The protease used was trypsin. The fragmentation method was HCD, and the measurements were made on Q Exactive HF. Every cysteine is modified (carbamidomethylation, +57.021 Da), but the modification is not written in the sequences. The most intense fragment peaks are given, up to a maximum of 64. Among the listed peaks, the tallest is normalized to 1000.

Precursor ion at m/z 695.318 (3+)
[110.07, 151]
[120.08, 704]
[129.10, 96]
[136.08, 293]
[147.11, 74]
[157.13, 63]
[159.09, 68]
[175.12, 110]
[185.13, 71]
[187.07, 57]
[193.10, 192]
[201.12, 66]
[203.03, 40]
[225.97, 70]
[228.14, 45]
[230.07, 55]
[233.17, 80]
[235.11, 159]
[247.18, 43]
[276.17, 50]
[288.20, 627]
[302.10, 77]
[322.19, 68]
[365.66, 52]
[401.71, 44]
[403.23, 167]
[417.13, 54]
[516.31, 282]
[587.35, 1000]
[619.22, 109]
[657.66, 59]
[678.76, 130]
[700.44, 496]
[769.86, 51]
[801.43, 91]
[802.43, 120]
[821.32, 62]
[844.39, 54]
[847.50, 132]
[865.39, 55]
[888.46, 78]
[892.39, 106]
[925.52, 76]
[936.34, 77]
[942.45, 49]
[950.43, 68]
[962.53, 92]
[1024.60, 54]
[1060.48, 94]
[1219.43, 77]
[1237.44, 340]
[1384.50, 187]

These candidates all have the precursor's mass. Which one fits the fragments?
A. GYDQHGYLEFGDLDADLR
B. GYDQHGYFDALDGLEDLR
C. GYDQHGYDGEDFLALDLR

C: GYDQHGYDGEDFLALDLR. The matched b and y ions number 4 for A, 4 for B and 13 for C.

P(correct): 0.99
Labelled peaks: 110.07 is immonium H, 120.08 is immonium F, 136.08 is immonium Y, 157.13 is int LA-CO, 175.12 is y1, 185.13 is int LA, 187.07 is int GE, 193.10 is a2, 288.20 is y2, 302.10 is int DGE, 403.23 is y3, 417.13 is int DGED, 516.31 is y4, 587.35 is y5, 619.22 is b11^2, 700.44 is y6, 821.32 is b7, 847.50 is y7, 936.34 is b8, 962.53 is y8, 1219.43 is b11-H2O, 1237.44 is b11, 1384.50 is b12